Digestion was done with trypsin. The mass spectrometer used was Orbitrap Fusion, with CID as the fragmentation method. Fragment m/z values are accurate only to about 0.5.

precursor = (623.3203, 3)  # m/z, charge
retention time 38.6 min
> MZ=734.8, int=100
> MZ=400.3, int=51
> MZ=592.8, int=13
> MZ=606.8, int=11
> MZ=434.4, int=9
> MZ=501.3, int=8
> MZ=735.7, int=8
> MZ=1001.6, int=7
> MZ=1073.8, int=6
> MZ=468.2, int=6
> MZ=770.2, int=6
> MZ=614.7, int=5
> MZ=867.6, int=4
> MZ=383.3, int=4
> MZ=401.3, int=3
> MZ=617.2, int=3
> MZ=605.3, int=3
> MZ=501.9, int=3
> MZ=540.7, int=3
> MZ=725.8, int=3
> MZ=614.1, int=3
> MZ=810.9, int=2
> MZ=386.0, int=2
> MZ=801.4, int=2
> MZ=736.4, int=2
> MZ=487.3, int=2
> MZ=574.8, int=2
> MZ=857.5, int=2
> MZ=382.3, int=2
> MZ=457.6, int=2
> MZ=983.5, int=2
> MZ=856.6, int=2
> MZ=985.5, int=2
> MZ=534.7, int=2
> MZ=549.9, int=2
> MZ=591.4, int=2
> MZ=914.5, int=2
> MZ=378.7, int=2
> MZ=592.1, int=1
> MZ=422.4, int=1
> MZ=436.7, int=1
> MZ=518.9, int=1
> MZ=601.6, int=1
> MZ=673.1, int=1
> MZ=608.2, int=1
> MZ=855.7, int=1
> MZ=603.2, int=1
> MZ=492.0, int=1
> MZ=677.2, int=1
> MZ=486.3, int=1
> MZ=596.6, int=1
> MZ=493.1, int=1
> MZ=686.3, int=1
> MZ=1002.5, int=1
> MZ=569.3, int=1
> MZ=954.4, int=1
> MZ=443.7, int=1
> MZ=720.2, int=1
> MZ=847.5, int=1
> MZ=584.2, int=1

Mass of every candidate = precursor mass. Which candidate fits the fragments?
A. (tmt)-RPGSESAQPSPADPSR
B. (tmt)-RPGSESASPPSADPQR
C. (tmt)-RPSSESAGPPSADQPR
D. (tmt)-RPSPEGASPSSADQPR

(tmt)-RPGSESASPPSADPQR, labeled B.

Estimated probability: 99%
Assignments: 400.3 y3 | 386.0 y7 2+ | 867.6 y8 | 434.4 y8 2+ | 1001.6 b8 | 501.3 b8 2+ | 734.8 b13 2+ | 383.3 y3-NH3 | 401.3 y3 isotope | 1002.5 b8 isotope